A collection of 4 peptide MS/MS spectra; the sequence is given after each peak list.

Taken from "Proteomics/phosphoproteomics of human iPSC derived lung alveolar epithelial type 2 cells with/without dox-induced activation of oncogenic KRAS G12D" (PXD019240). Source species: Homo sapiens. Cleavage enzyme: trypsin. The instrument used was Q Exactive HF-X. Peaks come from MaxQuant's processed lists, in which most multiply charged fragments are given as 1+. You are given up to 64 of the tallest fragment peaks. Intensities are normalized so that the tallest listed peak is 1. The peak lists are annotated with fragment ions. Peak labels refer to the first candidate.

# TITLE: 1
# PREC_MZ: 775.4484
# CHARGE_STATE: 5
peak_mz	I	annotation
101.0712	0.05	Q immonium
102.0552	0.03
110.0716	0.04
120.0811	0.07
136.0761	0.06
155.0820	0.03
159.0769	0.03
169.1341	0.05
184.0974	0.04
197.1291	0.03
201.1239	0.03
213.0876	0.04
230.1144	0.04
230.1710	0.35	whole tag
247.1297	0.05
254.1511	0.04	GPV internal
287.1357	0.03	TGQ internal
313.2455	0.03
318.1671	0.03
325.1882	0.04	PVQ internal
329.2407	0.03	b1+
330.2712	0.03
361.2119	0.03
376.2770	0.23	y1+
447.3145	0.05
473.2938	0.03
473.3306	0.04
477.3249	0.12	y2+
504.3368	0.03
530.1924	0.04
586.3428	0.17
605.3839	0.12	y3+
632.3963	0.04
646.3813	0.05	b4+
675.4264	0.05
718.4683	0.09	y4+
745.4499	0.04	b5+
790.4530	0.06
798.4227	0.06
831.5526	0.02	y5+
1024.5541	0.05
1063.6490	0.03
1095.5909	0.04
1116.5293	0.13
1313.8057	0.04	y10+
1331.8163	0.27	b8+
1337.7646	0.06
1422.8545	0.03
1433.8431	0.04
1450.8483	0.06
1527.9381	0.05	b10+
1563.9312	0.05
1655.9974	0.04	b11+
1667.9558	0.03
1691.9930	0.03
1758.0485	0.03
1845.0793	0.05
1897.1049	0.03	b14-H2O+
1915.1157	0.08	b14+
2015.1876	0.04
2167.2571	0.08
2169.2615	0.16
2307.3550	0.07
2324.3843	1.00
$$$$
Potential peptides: {"[TMT6plex]-VMSVVQTK[TMT6plex]PVQTSAVTGQASTGPVTQIIQTK[TMT6plex] with an M+1 precursor": "probable, 90%"}
Protein: Host cell factor 1 (HCFC1, P51610); Protein's organism: Homo sapiens; Order not shown by the fragments: M2-V4, Q6-K8, P9-V10, T12-A14, V15-T21, G22-Q26

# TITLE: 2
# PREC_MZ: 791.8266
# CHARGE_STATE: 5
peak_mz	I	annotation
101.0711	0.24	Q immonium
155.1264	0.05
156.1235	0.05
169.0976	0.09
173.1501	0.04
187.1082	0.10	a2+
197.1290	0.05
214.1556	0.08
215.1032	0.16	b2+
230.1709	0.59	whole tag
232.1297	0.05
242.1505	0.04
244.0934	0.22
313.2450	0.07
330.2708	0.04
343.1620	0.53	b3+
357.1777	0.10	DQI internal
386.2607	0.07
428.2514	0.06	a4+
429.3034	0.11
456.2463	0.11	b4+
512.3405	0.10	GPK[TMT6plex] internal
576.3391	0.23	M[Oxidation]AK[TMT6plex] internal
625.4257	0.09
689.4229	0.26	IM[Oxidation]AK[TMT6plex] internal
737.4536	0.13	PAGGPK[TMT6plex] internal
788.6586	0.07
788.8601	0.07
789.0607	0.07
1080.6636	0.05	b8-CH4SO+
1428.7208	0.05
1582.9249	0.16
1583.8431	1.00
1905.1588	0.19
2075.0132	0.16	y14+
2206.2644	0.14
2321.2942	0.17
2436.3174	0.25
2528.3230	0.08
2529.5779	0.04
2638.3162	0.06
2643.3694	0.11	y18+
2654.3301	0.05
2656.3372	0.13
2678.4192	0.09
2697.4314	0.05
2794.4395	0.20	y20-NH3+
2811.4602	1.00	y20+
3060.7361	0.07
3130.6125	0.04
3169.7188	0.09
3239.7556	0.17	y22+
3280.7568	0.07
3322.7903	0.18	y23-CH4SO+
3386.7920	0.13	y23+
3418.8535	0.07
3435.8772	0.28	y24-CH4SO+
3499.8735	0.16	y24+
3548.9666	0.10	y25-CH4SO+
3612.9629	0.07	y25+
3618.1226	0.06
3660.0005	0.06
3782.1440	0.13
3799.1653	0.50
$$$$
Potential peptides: {"VDQIIM[Oxidation]AK[TMT6plex]PAGGPK[TMT6plex]PPSGK[TMT6plex]K[TMT6plex]DWDDDQND": "probable, 90%"}
Protein: T-complex protein 1 subunit theta (CCT8, P50990); Protein's organism: Homo sapiens; Order not shown by the fragments: V1-D2, A7-K8, P9-A10, G11-K14, P15-D28

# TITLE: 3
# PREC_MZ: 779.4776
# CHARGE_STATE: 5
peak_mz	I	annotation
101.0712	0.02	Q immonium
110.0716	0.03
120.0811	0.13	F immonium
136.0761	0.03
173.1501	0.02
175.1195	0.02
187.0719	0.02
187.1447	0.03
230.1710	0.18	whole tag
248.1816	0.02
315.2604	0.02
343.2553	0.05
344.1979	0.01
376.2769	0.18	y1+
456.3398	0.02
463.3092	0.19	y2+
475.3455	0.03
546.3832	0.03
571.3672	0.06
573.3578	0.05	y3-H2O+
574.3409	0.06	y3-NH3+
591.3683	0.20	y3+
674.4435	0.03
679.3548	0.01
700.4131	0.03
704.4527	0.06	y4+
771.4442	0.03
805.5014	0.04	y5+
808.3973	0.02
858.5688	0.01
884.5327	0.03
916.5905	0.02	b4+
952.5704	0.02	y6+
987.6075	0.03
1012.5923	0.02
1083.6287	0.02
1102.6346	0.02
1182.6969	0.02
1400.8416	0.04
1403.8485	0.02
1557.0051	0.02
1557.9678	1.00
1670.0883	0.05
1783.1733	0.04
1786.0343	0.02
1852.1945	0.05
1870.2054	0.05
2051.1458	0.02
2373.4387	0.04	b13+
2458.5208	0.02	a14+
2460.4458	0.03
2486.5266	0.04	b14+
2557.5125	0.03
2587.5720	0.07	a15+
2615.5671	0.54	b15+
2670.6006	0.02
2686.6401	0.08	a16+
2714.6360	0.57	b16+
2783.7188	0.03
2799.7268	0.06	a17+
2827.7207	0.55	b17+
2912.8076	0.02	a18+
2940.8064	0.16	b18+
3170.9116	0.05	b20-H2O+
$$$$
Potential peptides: {"[TMT6plex]-TVEK[TMT6plex]PPK[TMT6plex]FTEK[TMT6plex]GNLEVLLFTIQSK[TMT6plex] with an M+1 precursor": "confident, 99%"}
Order not shown by the fragments: T1-K4, P5-N13

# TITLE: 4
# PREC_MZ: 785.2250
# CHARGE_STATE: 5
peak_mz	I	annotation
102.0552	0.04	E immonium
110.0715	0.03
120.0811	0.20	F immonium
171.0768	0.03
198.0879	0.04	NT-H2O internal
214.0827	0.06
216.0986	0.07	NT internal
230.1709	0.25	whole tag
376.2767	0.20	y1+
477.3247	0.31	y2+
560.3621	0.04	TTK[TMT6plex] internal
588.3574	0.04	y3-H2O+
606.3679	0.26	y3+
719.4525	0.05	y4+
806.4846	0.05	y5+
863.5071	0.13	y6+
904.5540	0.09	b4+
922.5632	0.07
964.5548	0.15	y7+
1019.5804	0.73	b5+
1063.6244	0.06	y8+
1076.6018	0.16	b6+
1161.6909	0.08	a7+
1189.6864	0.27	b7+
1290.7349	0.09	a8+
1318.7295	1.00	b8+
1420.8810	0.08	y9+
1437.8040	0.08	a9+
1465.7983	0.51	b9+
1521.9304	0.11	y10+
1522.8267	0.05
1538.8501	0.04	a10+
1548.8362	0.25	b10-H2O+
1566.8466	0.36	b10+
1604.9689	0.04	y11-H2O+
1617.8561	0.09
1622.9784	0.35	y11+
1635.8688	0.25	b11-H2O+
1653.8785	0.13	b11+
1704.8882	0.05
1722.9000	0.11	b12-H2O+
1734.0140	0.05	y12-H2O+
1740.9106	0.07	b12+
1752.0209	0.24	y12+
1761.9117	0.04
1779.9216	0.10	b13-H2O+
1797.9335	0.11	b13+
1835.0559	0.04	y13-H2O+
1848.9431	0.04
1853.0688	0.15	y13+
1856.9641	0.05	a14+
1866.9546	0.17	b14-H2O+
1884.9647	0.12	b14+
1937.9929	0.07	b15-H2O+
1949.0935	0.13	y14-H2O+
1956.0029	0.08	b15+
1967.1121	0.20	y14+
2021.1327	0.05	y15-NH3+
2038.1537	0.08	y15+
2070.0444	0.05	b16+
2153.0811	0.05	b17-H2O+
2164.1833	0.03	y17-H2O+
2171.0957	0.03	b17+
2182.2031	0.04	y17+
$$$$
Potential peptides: {"[TMT6plex]-TK[TMT6plex]SEN[Deamidated]GLEFTSSGSANTETTK[TMT6plex]VTGSLETK[TMT6plex]": "confident, 98%"}
Protein: Non-selective voltage-gated ion channel VDAC1 (VDAC1, P21796); Protein's organism: Homo sapiens; Order not shown by the fragments: T1-E4